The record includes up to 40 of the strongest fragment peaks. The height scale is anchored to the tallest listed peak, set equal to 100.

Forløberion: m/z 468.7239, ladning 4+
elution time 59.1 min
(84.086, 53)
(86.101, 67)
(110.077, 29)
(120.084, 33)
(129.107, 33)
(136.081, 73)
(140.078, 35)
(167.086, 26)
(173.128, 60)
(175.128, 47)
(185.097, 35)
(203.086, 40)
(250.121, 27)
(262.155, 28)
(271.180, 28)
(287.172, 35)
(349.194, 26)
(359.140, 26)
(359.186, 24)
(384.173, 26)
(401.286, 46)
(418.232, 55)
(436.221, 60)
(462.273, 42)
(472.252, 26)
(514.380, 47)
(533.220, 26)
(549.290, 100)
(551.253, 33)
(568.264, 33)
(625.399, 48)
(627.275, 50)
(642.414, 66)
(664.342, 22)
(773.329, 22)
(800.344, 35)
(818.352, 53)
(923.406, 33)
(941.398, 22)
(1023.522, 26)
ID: KGTNQDSSINYDSSSRL
Estimated confidence: probable
Modifications: none
Error: +0.4 ppm
Intensity explained: 24%
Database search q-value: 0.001
Precursor neutral mass: 1870.866 Da
Peak identities:
271.180: y2-NH3
287.172: b3
462.273: y4
549.290: y5
627.275: b6-NH3
800.344: b8-H2O
818.352: b8
923.406: y8-H2O

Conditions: The sample: organism: Helicobacter pylori. Enzyme used for proteolysis: trypsin.